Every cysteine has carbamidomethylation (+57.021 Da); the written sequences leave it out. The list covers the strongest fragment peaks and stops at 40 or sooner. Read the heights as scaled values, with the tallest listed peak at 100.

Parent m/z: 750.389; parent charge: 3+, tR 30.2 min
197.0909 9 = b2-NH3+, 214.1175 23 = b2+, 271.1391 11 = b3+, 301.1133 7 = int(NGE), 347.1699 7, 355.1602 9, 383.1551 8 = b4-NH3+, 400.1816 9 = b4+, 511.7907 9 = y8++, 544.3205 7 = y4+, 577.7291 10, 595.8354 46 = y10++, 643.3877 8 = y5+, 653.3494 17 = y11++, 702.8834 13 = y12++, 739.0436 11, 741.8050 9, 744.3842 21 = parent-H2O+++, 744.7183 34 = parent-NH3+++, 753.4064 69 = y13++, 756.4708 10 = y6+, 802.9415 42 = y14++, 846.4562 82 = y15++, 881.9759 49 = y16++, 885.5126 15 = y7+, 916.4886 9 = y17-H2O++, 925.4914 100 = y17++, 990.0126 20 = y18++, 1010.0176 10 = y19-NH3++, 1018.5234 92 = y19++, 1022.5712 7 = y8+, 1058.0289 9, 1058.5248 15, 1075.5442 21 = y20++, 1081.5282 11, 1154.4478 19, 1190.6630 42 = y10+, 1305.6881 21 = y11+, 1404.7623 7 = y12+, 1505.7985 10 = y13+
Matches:
* VNGESASVTVDPAHEIVQIQR [high]
Formula: C95H157N29O34 | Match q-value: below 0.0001 | Protein: Aminopeptidase (pepN, A0A0D8FXE1) | Position in protein: 62-82 | Species: Ferrimicrobium acidiphilum | Stretches of unproven order: P12-A13, Q18-R21

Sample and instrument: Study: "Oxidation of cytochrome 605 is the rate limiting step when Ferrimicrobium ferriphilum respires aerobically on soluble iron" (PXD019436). The sample material stems from Ferrimicrobium acidiphilum DSM 19497. Digestion: trypsin. Which instrument and fragmentation? Orbitrap Fusion and HCD.